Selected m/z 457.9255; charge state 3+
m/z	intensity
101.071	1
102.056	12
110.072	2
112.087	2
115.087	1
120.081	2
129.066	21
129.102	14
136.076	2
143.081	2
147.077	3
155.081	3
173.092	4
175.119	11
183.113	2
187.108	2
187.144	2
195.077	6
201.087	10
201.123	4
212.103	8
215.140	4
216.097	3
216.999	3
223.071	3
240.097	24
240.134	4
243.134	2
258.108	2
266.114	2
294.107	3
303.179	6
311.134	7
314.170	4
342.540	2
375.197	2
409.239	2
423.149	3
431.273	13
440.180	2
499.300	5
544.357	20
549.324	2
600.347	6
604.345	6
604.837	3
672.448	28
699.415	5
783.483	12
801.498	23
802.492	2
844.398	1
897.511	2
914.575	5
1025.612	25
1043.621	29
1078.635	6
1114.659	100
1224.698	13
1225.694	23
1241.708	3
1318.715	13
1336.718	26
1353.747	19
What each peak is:
y1	175.119
y2	303.179
y3	431.273
y4	544.357
y5	672.448
y6	801.498
y7	914.575
y8	1043.621
y9	1114.659
b2	258.108
y6-H2O	783.483
y8-H2O	1025.612
y9-NH3++	549.324
y10-H2O	1224.698
y10-NH3	1225.694
b2-H2O	240.097
b3-H2O	311.134
b4-H2O	440.180
a1	102.056
int. AE-CO	173.092
int. AE	201.087
int. EL-CO	215.140
int. EL	243.134
int. AEL	314.170
imm(Q)	101.071
imm(R-NH3)	112.087
Peptide: EQAELEKLKQR (0.99)
Modified residues: none | Calculated mass: 1370.7518 Da | Explained intensity: 66% | Bonds covered: 9 of 10 | Organism: Homo sapiens | Precursor neutral mass: 1370.755 Da | Order taken from the database: E1-Q2

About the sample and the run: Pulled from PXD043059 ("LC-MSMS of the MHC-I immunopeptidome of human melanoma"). The sample originates from Homo sapiens. Experimental condition: extract: MHC class I immunoprecipitated peptides. The experiment did not involve protease digestion of the sample. Spectrometer: orbitrap.